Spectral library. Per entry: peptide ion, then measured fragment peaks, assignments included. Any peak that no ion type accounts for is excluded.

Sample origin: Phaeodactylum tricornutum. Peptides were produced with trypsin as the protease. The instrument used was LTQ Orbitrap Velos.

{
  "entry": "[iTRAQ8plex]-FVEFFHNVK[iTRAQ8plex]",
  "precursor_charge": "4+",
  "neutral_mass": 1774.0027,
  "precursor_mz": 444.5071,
  "mz": [102.055, 110.071, 201.124, 229.119, 249.123, 252.109, 257.139, 277.119, 285.135, 305.210, 376.188, 401.246, 424.284, 432.204, 451.316, 452.279, 466.271, 474.781, 523.350, 539.804, 546.246, 548.316, 550.386, 551.345, 561.247, 603.831, 612.836, 653.862, 662.370, 664.428, 680.392, 801.488],
  "rel_int": [11, 17, 7, 8, 3, 4, 3, 4, 7, 21, 4, 40, 12, 5, 34, 100, 3, 18, 3, 4, 3, 27, 14, 17, 3, 25, 46, 2, 19, 31, 5, 10],
  "ion": ["imm(E)", "imm(H)", "internal-VE-CO", "internal-VE", "internal-EF-CO", "internal-HN", "internal-FH-CO", "internal-EF", "internal-FH", "tag ion", "internal-VEF", "y4++", "a1", "internal-FFH", "y1", "b1", "y5-NH3++", "y5++", "a2", "y6-NH3++", "internal-FFHN", "y6++", "y2", "b2", "internal-EFFH", "y7-H2O++", "y7++", "y8-NH3++", "y8++", "y3", "b3", "y4"]
}
Confidence in the match: 99%

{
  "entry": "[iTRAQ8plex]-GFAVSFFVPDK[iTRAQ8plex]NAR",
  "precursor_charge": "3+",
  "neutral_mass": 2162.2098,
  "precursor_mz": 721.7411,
  "mz": [175.119, 362.230, 396.750, 502.791, 509.298, 552.327, 580.335, 625.860, 679.404, 742.909, 748.428, 766.435, 792.499, 827.963, 885.510, 895.492, 913.506, 987.553, 1004.576, 1060.573, 1103.647, 1159.648, 1250.718, 1484.822],
  "rel_int": [15, 13, 27, 37, 16, 10, 27, 7, 24, 6, 19, 20, 10, 6, 5, 10, 25, 10, 100, 24, 15, 8, 13, 12],
  "ion": ["y1", "b1", "y4++", "y6++", "b2", "y7++", "b3", "y8++", "b4", "y10++", "b5-H2O", "b5", "y4", "y12++", "a6", "b6-H2O", "b6", "y6-NH3", "y6", "b7", "y7", "b8", "y8", "y10"]
}
Confidence in the match: 99%

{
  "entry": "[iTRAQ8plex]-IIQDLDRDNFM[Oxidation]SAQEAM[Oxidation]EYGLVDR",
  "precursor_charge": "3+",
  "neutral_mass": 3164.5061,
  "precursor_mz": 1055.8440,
  "mz": [175.119, 305.209, 390.299, 418.293, 531.379, 637.359, 659.433, 722.382, 774.461, 841.430, 851.425, 934.461, 984.495, 1002.572, 1034.509, 1049.008, 1069.490, 1084.524, 1134.540, 1342.615, 1374.620],
  "rel_int": [31, 9, 5, 43, 11, 6, 4, 10, 10, 4, 4, 4, 8, 4, 100, 5, 7, 4, 4, 17, 8],
  "ion": ["y1", "tag ion", "a1", "b1", "b2", "b8++", "b3", "y6", "b4", "b11++", "y7", "y8-CH4SO", "b14++", "b6", "prec-CH4SO+++", "b15++", "y9", "b16++", "y10-CH4SO", "y23-CH4SO++", "y23++"]
}
Confidence in the match: 99%

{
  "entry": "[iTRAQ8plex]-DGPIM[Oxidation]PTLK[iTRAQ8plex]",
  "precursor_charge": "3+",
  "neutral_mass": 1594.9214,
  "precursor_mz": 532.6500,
  "mz": [171.113, 181.097, 199.108, 245.095, 305.209, 381.753, 420.237, 423.271, 451.315, 455.273, 477.258, 511.313, 564.399, 574.311, 647.436, 659.400, 665.446, 669.387, 687.395, 744.489, 762.499, 770.429, 834.430],
  "rel_int": [9, 8, 8, 4, 10, 17, 28, 4, 59, 4, 100, 21, 33, 11, 4, 27, 17, 4, 98, 10, 88, 11, 21],
  "ion": ["internal-PT-CO", "internal-PT-H2O", "internal-PT", "internal-M[Oxidation]P", "tag ion", "y4++", "b1", "y5-CH4SO++", "y1", "y5++", "b2", "prec-CH4SO+++", "y2", "b3", "y3-H2O", "a4", "y3", "b4-H2O", "b4", "y4-H2O", "y4", "b5-CH4SO", "b5"]
}
Confidence in the match: 99%

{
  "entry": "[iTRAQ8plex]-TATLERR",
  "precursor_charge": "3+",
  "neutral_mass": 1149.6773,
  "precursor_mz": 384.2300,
  "mz": [112.087, 166.114, 175.119, 305.209, 378.229, 378.551, 406.257, 443.237, 460.261, 477.296, 488.791, 556.317, 560.329, 578.341, 657.367, 820.469],
  "rel_int": [8, 100, 39, 16, 61, 27, 16, 20, 10, 26, 29, 19, 11, 13, 10, 31],
  "ion": ["imm(R-NH3)", "y2++", "y1", "tag ion", "prec-H2O+++", "prec-NH3+++", "b1", "y3-NH3", "y3", "b2", "b6++", "y4-NH3", "b3-H2O", "b3", "y5-NH3", "b5"]
}
Confidence in the match: 99%